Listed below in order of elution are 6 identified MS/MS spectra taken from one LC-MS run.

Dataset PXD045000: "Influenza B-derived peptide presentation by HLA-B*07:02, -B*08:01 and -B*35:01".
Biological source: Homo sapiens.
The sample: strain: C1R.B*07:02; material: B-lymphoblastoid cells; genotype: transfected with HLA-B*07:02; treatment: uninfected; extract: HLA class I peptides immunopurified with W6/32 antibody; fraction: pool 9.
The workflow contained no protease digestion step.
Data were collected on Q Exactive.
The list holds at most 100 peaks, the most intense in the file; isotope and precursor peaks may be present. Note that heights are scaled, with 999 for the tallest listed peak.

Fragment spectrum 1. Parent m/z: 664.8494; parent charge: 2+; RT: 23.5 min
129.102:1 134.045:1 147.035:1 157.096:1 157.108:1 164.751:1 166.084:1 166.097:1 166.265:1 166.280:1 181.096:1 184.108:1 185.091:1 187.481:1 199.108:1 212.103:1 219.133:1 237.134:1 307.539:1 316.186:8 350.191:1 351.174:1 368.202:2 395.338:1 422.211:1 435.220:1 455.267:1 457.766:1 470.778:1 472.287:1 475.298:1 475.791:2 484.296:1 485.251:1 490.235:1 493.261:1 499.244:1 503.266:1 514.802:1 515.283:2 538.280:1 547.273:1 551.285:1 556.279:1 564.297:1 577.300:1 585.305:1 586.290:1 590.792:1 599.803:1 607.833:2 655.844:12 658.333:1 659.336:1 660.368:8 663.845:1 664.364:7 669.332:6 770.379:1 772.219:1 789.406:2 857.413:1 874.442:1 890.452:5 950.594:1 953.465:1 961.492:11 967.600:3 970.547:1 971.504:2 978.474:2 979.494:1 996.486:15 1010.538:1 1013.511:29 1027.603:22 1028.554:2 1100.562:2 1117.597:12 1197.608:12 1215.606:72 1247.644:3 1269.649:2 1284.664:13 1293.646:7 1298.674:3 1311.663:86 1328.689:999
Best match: NPRATETSRPSL (confidence 0.90)
Modified residues: none
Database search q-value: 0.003
Fragment assignments:
184.108: a2
212.103: b2
219.133: y2
316.186: y3
350.191: b3-H2O
351.174: b3-NH3
368.202: b3
422.211: b4-NH3
455.267: y4-NH3
472.287: y4
547.273: b10-NH3^2
590.792: b11-NH3^2
607.833: y11^2
655.844: parent-H2O^2
660.368: y6
669.332: b6
770.379: b7
789.406: y7
857.413: b8
890.452: y8
961.492: y9
996.486: b9-NH3
1013.511: b9
1100.562: y10-NH3
1117.597: y10
1197.608: b11
1328.689: parent

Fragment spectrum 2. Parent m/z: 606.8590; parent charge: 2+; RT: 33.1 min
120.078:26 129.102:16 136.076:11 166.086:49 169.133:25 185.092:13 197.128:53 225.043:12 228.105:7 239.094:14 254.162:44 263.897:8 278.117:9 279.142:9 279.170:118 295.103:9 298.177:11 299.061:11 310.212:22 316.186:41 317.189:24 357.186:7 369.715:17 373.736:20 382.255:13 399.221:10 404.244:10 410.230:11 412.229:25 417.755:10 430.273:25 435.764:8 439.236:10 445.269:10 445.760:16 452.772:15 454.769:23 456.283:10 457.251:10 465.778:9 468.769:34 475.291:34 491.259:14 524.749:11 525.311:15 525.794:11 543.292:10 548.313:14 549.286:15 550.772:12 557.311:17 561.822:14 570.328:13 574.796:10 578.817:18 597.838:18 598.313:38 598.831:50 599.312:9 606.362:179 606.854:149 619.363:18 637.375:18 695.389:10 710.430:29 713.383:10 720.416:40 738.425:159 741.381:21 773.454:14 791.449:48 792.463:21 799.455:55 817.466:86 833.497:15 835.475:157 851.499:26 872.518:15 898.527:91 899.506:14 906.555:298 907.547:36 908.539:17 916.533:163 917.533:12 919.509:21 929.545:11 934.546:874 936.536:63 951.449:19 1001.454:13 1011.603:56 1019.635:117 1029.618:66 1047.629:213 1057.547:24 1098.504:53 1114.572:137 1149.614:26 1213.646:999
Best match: RPKPASTPVIF (confidence 0.99)
Modified residues: none
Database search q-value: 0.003
Fragment assignments:
120.078: immonium F
166.086: y1
169.133: int. PV-CO
197.128: int. PV
254.162: b2
279.170: y2
298.177: int. TPV
310.212: int. PVI
369.715: b7^2
382.255: b3
475.291: y4
606.854: parent^2
619.363: b6-H2O
637.375: b6
710.430: a7
720.416: b7-H2O
738.425: b7
817.466: b8-H2O
835.475: b8
906.555: a9
916.533: b9-H2O
917.533: b9-H2O iso1
934.546: b9
1019.635: a10
1029.618: b10-H2O
1047.629: b10

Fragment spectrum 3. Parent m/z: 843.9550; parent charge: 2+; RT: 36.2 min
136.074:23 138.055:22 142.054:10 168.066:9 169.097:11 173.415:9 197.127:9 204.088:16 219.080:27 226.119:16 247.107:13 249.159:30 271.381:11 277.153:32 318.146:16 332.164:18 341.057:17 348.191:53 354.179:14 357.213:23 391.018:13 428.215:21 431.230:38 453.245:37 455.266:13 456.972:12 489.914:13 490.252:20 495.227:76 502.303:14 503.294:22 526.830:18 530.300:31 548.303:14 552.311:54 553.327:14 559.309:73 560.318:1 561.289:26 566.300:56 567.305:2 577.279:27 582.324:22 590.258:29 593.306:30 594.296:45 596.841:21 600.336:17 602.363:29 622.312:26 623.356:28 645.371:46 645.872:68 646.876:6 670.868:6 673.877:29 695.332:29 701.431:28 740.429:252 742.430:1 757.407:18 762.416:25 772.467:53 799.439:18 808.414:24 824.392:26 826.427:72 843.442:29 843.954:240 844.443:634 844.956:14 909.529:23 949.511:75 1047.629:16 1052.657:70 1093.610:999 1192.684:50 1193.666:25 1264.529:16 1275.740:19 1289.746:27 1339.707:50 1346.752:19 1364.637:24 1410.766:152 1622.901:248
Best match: YLAM[Oxidation]VPSHAVVARTVG (confidence 0.99)
Modified residues: oxidation on M4
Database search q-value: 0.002
Fragment assignments:
136.074: immonium Y
197.127: int. VP
219.080: int. AM[Oxidation]
249.159: a2
277.153: b2
318.146: int. AM[Oxidation]V
332.164: int. LAM[Oxidation]
348.191: b3
431.230: b4-CH4SO
455.266: y9^2
495.227: b4
503.294: y5
530.300: b5-CH4SO
566.300: a5
567.305: a5 iso1
594.296: b5
596.841: y12^2
602.363: y6
701.431: y7
762.416: y15^2
772.467: y8
843.954: parent^2
909.529: y9
1093.610: y11
1192.684: y12
1339.707: y13
1346.752: y14-CH4SO
1410.766: y14

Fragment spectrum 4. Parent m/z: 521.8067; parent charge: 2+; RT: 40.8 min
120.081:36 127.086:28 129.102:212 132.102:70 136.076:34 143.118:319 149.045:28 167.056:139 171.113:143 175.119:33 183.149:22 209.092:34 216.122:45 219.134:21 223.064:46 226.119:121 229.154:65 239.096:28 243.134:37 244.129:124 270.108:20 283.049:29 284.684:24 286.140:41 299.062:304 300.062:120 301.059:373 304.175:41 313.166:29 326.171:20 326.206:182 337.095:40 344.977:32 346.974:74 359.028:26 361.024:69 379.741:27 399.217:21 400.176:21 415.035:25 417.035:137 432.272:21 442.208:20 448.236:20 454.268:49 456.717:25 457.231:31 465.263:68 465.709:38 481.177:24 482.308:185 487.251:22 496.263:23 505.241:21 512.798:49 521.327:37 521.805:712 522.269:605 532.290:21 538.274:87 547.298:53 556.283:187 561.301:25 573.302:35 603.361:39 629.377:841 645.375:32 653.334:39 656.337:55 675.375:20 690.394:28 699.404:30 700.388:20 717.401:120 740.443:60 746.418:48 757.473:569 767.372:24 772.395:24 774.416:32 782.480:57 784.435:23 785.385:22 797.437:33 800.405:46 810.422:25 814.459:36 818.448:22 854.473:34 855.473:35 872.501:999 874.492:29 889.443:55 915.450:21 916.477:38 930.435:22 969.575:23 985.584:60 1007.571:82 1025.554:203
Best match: GLDKFRPPL (confidence 0.99)
Modified residues: none
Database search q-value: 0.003
Fragment assignments:
120.081: immonium F
132.102: y1
143.118: a2
171.113: b2
229.154: y2
244.129: int. DK
286.140: b3
304.175: int. FR
326.206: y3
399.217: b7-NH3^2
432.272: int. KFR
482.308: y4
512.798: parent-H2O^2
521.805: parent^2
547.298: int. DKFR
561.301: b5
629.377: y5
717.401: b6
740.443: y6-NH3
757.473: y6
797.437: b7-NH3
814.459: b7
855.473: y7-NH3
872.501: y7
985.584: y8

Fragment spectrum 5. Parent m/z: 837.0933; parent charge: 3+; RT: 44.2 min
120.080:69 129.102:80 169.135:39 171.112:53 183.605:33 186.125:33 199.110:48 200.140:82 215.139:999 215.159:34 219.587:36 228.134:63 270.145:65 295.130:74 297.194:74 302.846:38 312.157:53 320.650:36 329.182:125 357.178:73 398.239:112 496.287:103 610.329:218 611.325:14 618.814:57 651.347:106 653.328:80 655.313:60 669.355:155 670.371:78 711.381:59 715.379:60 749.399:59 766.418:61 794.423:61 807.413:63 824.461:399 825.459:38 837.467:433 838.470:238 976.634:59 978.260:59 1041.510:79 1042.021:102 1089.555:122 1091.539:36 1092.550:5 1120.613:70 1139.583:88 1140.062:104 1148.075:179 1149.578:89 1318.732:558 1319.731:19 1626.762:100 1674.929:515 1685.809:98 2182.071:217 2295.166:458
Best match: TPAKPSSPPPEFSFNTPGKNVNPV (confidence 0.90)
Modified residues: none
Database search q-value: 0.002
Fragment assignments:
120.080: immonium F
171.112: a2
186.125: int. GK
199.110: b2
200.140: int. AK
215.139: y2
270.145: b3
297.194: int. PAK
312.157: y3-NH3
329.182: y3
398.239: b4
496.287: int. PGKNV
610.329: int. PGKNVN
618.814: b12^2
651.347: b7-H2O
653.328: b13-H2O^2
669.355: b7
766.418: b8
824.461: y8
825.459: y8 iso1
1041.510: b20^2
1042.021: b20^2 iso1
1089.555: b11
1148.075: b22^2
1685.809: b16
2295.166: b22

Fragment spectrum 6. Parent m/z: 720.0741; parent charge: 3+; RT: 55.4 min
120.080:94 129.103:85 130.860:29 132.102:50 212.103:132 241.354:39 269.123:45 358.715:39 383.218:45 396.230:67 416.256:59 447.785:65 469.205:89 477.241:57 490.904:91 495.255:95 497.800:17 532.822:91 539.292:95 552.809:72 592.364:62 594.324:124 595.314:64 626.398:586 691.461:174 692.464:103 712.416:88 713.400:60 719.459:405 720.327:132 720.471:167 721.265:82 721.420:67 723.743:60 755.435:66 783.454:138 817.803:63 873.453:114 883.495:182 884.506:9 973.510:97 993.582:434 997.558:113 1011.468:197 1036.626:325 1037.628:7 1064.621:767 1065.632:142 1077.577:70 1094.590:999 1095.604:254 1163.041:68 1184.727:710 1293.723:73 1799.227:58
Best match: FPRPLTPLAAPNGAEPLGRAL (confidence 0.90)
Modified residues: none
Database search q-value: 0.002
Fragment assignments:
120.080: immonium F
132.102: y1
212.103: int. PN
269.123: int. PNG
383.218: b3-H2O
396.230: b7-H2O^2
416.256: y4
469.205: int. PNGAE
532.822: b10^2
539.292: y11-NH3^2
626.398: y6
712.416: b6
755.435: y7
883.495: y9
884.506: y9 iso1
993.582: b9
997.558: y10
1036.626: a10
1037.628: a10 iso1
1064.621: b10
1065.632: b10 iso1
1077.577: y11-NH3
1094.590: y11